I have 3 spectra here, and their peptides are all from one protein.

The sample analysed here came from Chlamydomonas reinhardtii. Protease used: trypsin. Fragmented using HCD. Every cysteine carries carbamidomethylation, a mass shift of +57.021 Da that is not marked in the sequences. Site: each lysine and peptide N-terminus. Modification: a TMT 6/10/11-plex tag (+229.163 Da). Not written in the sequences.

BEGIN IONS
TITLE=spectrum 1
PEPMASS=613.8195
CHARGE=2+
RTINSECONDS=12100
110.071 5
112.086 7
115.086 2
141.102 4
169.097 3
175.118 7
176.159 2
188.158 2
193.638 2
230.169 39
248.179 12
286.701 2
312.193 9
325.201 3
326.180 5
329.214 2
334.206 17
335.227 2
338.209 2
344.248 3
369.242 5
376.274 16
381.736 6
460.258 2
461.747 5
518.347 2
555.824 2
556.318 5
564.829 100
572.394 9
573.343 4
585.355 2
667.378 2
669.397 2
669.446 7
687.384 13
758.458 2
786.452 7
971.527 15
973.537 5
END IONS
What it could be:
* TELNVVS(+79.97)R 98%
Marked peaks:
imm. R-NH3 112.086
y1 175.118
whole tag 230.169
b2 460.258
y5-H3PO4 556.318
p-H3PO4++ 564.829
b3 573.343
y6-H3PO4 669.397
b4 687.384
a5 758.458
b5 786.452

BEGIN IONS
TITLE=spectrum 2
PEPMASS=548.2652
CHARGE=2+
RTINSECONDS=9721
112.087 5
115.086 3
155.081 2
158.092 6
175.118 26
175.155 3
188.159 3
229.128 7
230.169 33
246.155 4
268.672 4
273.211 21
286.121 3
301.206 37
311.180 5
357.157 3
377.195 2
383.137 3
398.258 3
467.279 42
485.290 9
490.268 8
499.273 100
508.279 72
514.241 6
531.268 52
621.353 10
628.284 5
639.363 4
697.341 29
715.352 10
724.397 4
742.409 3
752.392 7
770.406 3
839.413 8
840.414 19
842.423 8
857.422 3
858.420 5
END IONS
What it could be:
* APS(+79.97)PGMAR 99%
Marked peaks:
imm. R-NH3 112.087
int PG 155.081
y1-NH3 158.092
y1 175.118
y2-NH3 229.128
whole tag 230.169
y2 246.155
a1 273.211
int PGM 286.121
b1 301.206
int PGMA 357.157
y3 377.195
b2 398.258
b3-H3PO4 467.279
p-H3PO4++ 499.273
y5-NH3 514.241
y5 531.268
b5-H3PO4 621.353
y7-H3PO4 697.341
b6-H3PO4 752.392

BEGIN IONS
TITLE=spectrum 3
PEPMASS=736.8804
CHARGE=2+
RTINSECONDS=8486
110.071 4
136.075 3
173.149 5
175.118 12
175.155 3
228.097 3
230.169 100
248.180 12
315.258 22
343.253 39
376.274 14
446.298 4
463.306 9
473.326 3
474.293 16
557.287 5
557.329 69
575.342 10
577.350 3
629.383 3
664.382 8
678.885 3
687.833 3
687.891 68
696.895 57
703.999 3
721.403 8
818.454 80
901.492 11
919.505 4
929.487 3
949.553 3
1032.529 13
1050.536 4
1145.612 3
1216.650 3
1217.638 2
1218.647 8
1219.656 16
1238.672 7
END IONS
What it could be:
* IMT(+79.97)PGSNSK 99%
Marked peaks:
whole tag 230.169
a1 315.258
b1 343.253
y1 376.274
a2 446.298
y2 463.306
b2 474.293
b3-H3PO4 557.329
y3 577.350
y4 664.382
p-H3PO4++ 687.891
y5 721.403
y6 818.454
y7-H3PO4 901.492
y8-H3PO4 1032.529

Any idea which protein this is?
Cyclic nucleotide-binding domain-containing protein (CHLRE_12g540050v5, A0A2K3D6Y9).